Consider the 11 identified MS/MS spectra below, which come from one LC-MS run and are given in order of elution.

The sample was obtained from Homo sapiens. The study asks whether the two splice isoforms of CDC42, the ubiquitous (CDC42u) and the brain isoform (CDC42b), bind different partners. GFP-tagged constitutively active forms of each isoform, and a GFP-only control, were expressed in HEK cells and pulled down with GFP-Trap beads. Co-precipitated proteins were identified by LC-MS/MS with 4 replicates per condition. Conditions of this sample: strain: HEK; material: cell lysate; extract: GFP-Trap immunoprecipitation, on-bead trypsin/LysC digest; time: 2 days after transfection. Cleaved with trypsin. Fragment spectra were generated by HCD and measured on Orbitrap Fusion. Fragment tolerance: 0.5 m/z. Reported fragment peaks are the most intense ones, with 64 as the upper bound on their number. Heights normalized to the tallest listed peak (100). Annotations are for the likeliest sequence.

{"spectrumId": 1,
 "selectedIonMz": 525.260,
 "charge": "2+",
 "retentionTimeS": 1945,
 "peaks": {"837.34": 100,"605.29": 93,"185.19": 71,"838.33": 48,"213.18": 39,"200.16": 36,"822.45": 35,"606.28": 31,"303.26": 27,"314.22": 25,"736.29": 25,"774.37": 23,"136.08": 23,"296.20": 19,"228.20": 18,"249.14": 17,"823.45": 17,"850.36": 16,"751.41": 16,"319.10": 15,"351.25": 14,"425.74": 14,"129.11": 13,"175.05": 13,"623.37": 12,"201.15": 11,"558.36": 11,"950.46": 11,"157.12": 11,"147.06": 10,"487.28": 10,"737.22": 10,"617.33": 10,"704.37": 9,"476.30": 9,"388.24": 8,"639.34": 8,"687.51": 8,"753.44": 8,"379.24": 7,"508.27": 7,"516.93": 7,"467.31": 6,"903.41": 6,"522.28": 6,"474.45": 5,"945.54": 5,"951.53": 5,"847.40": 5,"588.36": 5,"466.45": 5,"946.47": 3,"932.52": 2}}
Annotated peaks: y1 at 175.05 | y3 at 379.24 | y4 at 508.27 | y5 at 605.29 | y5++ at 303.26 | y6 at 736.29 | y7 at 837.34 | y8 at 950.46 | b2 at 213.18 | b3 at 314.22 | y1-H2O at 157.12 | y5-NH3 at 588.36 | y8-H2O at 932.52 | b3-H2O at 296.20 | a2 at 185.19 | a8 at 847.40 | y5 isotope at 606.28 | y6 isotope at 737.22 | y7 isotope at 838.33 | y8 isotope at 951.53
Proposed sequence: VLTMPETCR
Match probability: 90%
From protein: 26S proteasome non-ATPase regulatory subunit 1 (PSMD1, Q99460); Protein positions: 891-899; Neutral mass: 1048.505 Da

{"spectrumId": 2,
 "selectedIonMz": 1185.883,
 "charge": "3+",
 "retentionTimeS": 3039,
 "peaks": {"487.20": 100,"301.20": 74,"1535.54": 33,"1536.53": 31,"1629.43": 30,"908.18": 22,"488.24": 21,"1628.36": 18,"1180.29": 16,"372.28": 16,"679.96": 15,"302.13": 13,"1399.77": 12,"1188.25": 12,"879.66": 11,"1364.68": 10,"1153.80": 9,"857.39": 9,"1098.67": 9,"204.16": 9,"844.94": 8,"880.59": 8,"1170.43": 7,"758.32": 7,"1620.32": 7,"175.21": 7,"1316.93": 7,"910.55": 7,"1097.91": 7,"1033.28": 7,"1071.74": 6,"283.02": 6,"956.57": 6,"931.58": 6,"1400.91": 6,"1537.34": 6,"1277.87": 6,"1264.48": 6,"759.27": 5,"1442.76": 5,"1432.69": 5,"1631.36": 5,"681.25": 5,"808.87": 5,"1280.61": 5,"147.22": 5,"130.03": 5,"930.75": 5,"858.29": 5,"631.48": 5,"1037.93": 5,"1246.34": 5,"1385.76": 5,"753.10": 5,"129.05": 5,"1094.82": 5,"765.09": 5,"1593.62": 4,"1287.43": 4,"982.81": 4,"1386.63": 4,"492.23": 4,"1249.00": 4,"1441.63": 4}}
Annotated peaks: y1 at 147.22 | y2 at 204.16 | y3 at 301.20 | y4 at 372.28 | y8 at 758.32 | y32++ at 1535.54 | b4 at 487.20 | b8 at 857.39 | b12++ at 679.96 | b17++ at 879.66 | b18++ at 908.18 | b19++ at 956.57 | b28++ at 1399.77 | b33++ at 1628.36 | y1-H2O at 129.05 | y1-NH3 at 130.03 | precursor-H2O+++ at 1180.29 | b4 isotope at 488.24 | b8 isotope at 858.29
Proposed sequence: SRQDPGTDRTEDSGLAAGPPEAAGENFAPCSVAPGK
Match probability: 90%
From protein: FLYWCH family member 2 (FLYWCH2, Q96CP2); Protein positions: 103-138; Neutral mass: 3554.627 Da

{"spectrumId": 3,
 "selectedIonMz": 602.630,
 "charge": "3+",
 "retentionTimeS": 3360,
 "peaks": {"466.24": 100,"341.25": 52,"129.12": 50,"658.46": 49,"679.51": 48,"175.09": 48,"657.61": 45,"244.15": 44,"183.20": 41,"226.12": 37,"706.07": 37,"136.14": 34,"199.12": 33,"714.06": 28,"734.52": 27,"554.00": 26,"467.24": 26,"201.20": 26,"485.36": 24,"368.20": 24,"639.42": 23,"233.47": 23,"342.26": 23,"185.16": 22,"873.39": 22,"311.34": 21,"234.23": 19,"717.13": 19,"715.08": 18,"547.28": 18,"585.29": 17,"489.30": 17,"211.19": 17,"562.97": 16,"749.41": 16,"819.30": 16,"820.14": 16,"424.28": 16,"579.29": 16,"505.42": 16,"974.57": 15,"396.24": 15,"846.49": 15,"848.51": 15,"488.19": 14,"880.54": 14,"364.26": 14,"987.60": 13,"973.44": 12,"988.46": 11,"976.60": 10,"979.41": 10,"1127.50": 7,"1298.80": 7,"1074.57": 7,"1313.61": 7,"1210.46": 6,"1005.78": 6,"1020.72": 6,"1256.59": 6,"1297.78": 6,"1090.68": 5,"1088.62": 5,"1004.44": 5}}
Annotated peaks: y1 at 175.09 | y3++ at 185.16 | y4 at 466.24 | y5 at 579.29 | y9 at 987.60 | y12 at 1256.59 | y13 at 1313.61 | y13++ at 657.61 | y14++ at 706.07 | y15++ at 734.52 | b2 at 129.12 | b3 at 226.12 | b5 at 396.24 | b10 at 819.30 | b12 at 979.41 | y9-H2O++ at 485.36 | a5 or y10+++ at 368.20 | y4 isotope at 467.24
Proposed sequence: AGPLGPGPGDGCFTLPGHR
Match probability: 90%
From protein: Splicing regulator ARVCF (ARVCF, O00192); Protein positions: 215-233; Neutral mass: 1804.868 Da

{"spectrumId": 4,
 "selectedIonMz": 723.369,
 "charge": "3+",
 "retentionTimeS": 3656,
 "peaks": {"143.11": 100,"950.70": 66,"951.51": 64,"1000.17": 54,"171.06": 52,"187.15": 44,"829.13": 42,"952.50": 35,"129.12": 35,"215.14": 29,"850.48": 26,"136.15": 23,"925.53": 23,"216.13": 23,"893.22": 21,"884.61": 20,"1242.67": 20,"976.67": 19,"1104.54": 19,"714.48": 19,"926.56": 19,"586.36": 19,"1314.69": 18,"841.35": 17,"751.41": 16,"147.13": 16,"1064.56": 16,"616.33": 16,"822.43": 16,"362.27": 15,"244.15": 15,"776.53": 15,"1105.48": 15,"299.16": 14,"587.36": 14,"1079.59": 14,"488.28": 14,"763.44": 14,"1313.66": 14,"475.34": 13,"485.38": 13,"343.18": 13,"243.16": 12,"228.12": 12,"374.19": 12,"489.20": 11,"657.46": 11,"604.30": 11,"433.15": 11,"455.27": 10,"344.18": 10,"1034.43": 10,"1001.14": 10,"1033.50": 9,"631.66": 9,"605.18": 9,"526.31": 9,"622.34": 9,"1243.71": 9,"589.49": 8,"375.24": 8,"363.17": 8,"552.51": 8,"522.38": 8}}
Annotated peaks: y1 at 147.13 | y3 at 374.19 | y4++ at 244.15 | y5 at 616.33 | y6 at 763.44 | y7 at 850.48 | y9 at 1064.56 | b9++ at 488.28 | b10 at 1104.54 | b15++ at 841.35 | y1-H2O at 129.12 | y2-NH3 at 243.16 | b4-NH3 at 455.27 | a3 at 343.18 | b10 isotope at 1105.48
Proposed sequence: KIETTGCNQEITSFEINLK
Match probability: 90%
From protein: Queuine tRNA-ribosyltransferase accessory subunit 2 (QTRT2, Q9H974); Protein positions: 318-336; Neutral mass: 2167.085 Da

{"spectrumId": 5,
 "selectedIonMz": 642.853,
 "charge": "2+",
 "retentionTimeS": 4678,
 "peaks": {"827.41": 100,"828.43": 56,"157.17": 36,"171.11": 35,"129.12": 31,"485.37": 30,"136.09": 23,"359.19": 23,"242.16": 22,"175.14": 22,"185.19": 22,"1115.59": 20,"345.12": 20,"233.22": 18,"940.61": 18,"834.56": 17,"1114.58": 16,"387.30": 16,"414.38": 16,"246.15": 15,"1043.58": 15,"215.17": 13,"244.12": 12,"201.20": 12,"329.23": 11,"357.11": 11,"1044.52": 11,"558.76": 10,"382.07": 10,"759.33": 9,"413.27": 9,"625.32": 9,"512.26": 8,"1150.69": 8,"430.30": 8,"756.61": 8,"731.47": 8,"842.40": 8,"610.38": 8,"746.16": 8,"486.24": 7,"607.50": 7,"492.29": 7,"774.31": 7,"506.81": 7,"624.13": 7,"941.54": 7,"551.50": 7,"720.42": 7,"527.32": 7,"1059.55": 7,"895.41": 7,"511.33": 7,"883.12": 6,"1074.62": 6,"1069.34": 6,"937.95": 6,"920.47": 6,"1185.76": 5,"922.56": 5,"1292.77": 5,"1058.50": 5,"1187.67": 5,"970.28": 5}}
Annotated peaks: y1 at 175.14 | y3 at 387.30 | y7 at 827.41 | y7++ at 414.38 | y8 at 940.61 | y9 at 1043.58 | y10 at 1114.58 | y11 at 1185.76 | b2 at 171.11 | b3 at 242.16 | b4 at 345.12 | y1-H2O at 157.17 | y4-NH3 at 485.37 | y8-H2O at 922.56 | a5 at 430.30 | a6 at 527.32 | y4-NH3 isotope at 486.24 | y7 isotope at 828.43 | y8 isotope at 941.54 | y9 isotope at 1044.52
Proposed sequence: VAACLPIDDVLR
Match probability: 90%
From protein: Protein cereblon (CRBN, Q96SW2); Protein positions: 284-295; Neutral mass: 1283.691 Da

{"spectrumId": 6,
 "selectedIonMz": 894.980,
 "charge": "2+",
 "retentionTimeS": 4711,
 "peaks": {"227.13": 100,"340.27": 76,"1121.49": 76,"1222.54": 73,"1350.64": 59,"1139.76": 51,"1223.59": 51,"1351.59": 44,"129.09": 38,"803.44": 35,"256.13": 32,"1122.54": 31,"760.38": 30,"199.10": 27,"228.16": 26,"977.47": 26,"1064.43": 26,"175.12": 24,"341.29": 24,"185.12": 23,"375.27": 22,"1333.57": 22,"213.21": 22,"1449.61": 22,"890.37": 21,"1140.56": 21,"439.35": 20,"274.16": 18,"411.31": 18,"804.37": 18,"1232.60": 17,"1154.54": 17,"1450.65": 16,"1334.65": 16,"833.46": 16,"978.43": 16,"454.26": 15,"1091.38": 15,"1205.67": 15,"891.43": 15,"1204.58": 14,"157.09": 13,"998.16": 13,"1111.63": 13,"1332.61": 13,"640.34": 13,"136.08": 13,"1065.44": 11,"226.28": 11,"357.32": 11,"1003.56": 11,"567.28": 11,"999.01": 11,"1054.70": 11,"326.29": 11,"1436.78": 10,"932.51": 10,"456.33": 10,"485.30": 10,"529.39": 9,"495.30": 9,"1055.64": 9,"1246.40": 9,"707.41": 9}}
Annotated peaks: y1 at 175.12 | y3 at 375.27 | y7 at 803.44 | y8 at 890.37 | y9 at 977.47 | y10 at 1064.43 | y11 at 1121.49 | y12 at 1222.54 | y13 at 1350.64 | y14 at 1449.61 | b2 at 227.13 | b3 at 340.27 | b4 at 439.35 | b5 at 567.28 | y1-H2O at 157.09 | y12-H2O at 1204.58 | y13-H2O at 1332.61 | y13-NH3 at 1333.57 | b7-H2O at 707.41 | a2 at 199.10 | a4 at 411.31 | a6 at 640.34 | y7 isotope at 804.37 | y8 isotope at 891.43 | y9 isotope at 978.43 | y10 isotope at 1065.44 | y11 isotope at 1122.54 | y12 isotope at 1223.59 | y13-NH3 isotope at 1334.65 | y13 isotope at 1351.59 | y14 isotope at 1450.65
Proposed sequence: LLLVQTGSSSPCLDLSR
Match probability: 90%
From protein: 4'-phosphopantetheine phosphatase (PANK4, Q9NVE7); Protein positions: 688-704; Neutral mass: 1787.945 Da

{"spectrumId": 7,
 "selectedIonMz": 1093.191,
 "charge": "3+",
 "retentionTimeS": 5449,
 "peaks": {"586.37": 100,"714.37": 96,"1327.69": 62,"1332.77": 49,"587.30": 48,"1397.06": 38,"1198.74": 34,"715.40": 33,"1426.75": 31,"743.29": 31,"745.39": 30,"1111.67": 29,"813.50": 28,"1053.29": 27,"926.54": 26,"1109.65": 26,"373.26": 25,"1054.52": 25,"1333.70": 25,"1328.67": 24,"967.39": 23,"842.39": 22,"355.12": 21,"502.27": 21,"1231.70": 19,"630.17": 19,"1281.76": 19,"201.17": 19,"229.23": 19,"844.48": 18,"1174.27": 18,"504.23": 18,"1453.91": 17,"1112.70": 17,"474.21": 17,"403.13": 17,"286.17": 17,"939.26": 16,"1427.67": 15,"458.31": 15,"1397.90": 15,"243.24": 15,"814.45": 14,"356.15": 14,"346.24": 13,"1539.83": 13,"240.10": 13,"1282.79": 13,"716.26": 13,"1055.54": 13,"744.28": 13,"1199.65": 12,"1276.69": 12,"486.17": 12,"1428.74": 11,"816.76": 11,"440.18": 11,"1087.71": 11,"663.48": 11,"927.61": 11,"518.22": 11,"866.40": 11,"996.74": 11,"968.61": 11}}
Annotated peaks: y4 at 346.24 | y6 at 474.21 | y9 at 866.40 | y10 at 967.39 | y13 at 1276.69 | y16++ at 816.76 | y19++ at 939.26 | y20++ at 996.74 | y21++ at 1053.29 | y22++ at 1109.65 | y23++ at 1174.27 | y25++ at 1281.76 | y27++ at 1397.06 | b2 at 229.23 | b3 at 286.17 | b4 at 373.26 | b5 at 486.17 | b4-H2O at 355.12 | a2 at 201.17 | a5 at 458.31
Proposed sequence: LDGSLETTNEILDSASHDCPLVTQTYGAAAGK
Match probability: 90%
From protein: WD repeat domain phosphoinositide-interacting protein 2 (WIPI2, Q9Y4P8); Protein positions: 375-406; Neutral mass: 3276.551 Da

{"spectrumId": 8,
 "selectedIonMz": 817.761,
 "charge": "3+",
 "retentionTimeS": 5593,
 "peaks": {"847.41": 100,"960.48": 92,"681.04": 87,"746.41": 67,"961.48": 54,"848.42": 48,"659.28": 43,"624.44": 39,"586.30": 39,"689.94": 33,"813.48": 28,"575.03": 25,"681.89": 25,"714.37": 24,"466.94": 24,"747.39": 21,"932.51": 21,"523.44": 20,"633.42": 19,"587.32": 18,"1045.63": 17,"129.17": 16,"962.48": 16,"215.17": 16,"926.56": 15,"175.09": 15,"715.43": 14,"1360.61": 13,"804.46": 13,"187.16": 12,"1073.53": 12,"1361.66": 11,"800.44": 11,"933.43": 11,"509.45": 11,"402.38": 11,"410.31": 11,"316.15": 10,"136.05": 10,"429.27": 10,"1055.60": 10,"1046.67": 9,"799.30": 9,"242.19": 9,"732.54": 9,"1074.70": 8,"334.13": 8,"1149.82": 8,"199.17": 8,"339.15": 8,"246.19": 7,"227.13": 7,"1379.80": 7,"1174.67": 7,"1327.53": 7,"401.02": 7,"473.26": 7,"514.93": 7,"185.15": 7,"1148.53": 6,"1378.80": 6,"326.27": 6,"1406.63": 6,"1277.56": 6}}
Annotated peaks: y1 at 175.09 | y2 at 246.19 | y4 at 473.26 | y6 at 659.28 | y7 at 746.41 | y8 at 847.41 | y9 at 960.48 | y10 at 1073.53 | y11 at 1174.67 | y13 at 1406.63 | b3 at 339.15 | b7 at 804.46 | b8 at 932.51 | b8++ at 466.94 | b9 at 1045.63 | b9++ at 523.44 | b10 at 1148.53 | b10++ at 575.03 | b11 at 1277.56 | b12 at 1378.80 | b12++ at 689.94 | y10-H2O at 1055.60 | b12-H2O++ at 681.04 | y7 isotope at 747.39 | y8 isotope at 848.42 | b8 isotope at 933.43 | y9 isotope at 961.48 | b9 isotope at 1046.67 | y10 isotope at 1074.70
Proposed sequence: IPQSHIQQICETILTSGENLAR
Match probability: 90%
From protein: Glutathione S-transferase LANCL1 (LANCL1, O43813); Protein positions: 174-195; Neutral mass: 2450.261 Da

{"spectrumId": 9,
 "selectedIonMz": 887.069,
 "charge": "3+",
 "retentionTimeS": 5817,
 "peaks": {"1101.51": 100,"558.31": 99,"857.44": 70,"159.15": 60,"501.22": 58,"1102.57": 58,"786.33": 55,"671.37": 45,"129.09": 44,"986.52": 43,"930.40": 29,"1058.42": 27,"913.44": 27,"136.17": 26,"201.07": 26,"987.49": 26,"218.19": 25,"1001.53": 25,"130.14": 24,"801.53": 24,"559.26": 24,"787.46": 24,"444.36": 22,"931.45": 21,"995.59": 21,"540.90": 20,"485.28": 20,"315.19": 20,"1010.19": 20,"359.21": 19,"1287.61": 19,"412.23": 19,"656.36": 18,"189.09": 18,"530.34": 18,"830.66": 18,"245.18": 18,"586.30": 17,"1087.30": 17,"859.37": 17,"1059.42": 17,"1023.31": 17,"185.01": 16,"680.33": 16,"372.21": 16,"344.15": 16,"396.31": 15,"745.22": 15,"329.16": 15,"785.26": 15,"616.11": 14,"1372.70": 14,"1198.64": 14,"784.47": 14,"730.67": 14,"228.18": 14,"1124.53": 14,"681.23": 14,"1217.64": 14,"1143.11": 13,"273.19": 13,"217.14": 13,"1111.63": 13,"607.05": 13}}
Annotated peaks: y2 at 218.19 | y4 at 501.22 | y5 at 558.31 | y6 at 671.37 | y7 at 786.33 | y8 at 857.44 | y9 at 986.52 | y10 at 1101.51 | y11 at 1287.61 | y14++ at 801.53 | b2 at 189.09 | b4 at 359.21 | b8 at 745.22 | b9 at 859.37 | b10 at 930.40 | b11 at 1001.53 | b12 at 1058.42 | b15 at 1372.70 | y1-H2O at 129.09 | y2-NH3 at 201.07 | b10-NH3 at 913.44 | Imm-W at 159.15 | y5 isotope at 559.26 | y7 isotope at 787.46 | b10 isotope at 931.45 | y9 isotope at 987.49 | b12 isotope at 1059.42 | y10 isotope at 1102.57
Proposed sequence: MGIGLGSENAAGPCNWDEADIGPWAK
Match probability: 90%
From protein: Melanoma-associated antigen D2 (MAGED2, Q9UNF1); Protein positions: 503-528; Neutral mass: 2658.185 Da

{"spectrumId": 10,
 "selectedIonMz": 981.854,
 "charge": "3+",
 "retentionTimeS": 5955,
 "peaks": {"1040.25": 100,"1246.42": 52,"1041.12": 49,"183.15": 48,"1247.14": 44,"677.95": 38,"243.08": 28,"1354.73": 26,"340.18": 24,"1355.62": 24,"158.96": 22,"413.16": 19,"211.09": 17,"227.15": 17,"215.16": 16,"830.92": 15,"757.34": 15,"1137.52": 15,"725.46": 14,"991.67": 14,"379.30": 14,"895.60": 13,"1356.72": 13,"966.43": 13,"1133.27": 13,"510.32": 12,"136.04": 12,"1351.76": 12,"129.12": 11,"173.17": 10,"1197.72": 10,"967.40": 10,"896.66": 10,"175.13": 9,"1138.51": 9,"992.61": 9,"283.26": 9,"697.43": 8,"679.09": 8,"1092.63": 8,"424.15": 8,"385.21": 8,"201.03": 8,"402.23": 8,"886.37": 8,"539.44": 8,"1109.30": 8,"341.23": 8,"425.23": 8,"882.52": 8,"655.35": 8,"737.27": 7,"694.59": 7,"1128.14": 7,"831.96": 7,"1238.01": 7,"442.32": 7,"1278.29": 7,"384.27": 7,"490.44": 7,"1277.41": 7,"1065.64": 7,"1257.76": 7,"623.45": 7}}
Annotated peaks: y1 at 175.13 | y7 at 757.34 | y7++ at 379.30 | y11 at 1257.76 | y12 at 1354.73 | y12++ at 677.95 | y17++ at 886.37 | y19++ at 991.67 | y20++ at 1040.25 | y21++ at 1133.27 | y22++ at 1197.72 | y23++ at 1246.42 | b2 at 243.08 | b3 at 340.18 | b18++ at 966.43 | a2 at 215.16 | Imm-W at 158.96 | y12 isotope at 1355.62
Proposed sequence: LEPIPEWPPLASCGVPPFQKPLTSPSR
Match probability: 90%
From protein: DDB1- and CUL4-associated factor 16 (DCAF16, Q9NXF7); Protein positions: 107-133; Neutral mass: 2942.540 Da

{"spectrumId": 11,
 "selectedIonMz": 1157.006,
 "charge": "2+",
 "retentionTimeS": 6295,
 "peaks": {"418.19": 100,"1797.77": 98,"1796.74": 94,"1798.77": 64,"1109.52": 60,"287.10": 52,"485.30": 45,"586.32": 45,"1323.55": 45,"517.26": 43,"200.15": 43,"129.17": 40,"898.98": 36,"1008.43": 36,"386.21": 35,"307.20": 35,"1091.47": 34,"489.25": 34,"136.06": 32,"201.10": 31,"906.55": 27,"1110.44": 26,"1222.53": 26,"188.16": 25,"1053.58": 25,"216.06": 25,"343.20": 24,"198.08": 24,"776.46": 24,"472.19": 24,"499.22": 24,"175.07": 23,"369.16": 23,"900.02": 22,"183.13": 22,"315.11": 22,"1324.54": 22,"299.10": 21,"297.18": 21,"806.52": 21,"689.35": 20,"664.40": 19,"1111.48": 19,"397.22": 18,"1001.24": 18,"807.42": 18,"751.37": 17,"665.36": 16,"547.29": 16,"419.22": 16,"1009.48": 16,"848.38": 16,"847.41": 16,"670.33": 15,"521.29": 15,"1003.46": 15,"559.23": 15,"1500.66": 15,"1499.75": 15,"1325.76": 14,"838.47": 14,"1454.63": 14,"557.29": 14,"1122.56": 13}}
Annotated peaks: y1 at 175.07 | y3 at 485.30 | y4 at 586.32 | y6 at 848.38 | y8 at 1008.43 | y9 at 1109.52 | y10 at 1222.53 | y11 at 1323.55 | y12 at 1454.63 | y15 at 1796.74 | y15++ at 898.98 | b4 at 418.19 | b5 at 517.26 | b10 at 1091.47 | y17-H2O++ at 1003.46 | b5-H2O at 499.22 | a5 at 489.25 | Imm-Y at 136.06 | b4 isotope at 419.22 | y8 isotope at 1009.48 | y9 isotope at 1110.44 | y11 isotope at 1324.54 | y15 isotope at 1797.77
Proposed sequence: MSAQVPMNMTITGCMMTFYR
Match probability: 90%
From protein: Sideroflexin-1 (SFXN1, Q9H9B4); Protein positions: 93-112; Neutral mass: 2311.997 Da